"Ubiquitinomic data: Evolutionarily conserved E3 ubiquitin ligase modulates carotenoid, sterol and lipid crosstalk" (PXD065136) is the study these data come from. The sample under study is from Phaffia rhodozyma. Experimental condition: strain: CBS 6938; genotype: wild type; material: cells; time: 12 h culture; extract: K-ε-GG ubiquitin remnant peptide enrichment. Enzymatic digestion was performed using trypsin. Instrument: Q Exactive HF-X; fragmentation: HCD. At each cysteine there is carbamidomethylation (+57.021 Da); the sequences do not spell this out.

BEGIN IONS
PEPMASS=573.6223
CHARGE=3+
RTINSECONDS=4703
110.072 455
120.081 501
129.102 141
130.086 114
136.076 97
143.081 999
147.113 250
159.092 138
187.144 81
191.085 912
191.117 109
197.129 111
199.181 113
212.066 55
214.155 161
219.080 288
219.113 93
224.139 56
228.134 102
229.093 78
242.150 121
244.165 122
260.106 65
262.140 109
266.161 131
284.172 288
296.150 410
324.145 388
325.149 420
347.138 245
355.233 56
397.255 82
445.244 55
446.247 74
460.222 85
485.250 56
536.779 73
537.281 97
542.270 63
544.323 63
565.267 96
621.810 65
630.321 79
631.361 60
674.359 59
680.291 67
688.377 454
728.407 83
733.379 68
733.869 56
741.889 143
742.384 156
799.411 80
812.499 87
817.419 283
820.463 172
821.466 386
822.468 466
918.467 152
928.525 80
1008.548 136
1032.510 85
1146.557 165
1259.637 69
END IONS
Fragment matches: y1+ at 147.113 | y2+ at 284.172 | y3+ at 397.255 | y4+ at 544.323 | y5+ at 631.361 | y6+ at 688.377 | y7+ at 817.419 | y8+ at 918.467 | y9+ at 1032.510 | y10+ at 1146.557 | y11+ at 1259.637 | y11++ at 630.321 | b2+ at 219.080 | b3+ at 347.138 | b4+ at 460.222 | y1-H2O+ at 129.102 | y1-NH3+ at 130.086 | y2-H2O+ at 266.161 | y7-H2O+ at 799.411 | y10-NH3++ at 565.267 | y11-NH3++ at 621.810 | y13-H2O++ at 741.889 | y13-NH3++ at 742.384 | a2+ at 191.085 | int. QL-CO at 214.155 | int. LN at 228.134 | int. NN at 229.093 | int. QL at 242.150 | int. MQ at 260.106 | int. QLL at 355.233 | int. SFLH at 485.250 | imm(H) at 110.072 | imm(F) at 120.081
Leading candidate: SMQLLNNTEGSFLHK
Posterior probability: 0.99
Formula: C74H119N21O24S; Share of listed intensity explained: 53%; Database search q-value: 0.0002; Organism: Phaffia rhodozyma; Measured neutral mass: 1717.845 Da; Stretches of unproven order: S1-M2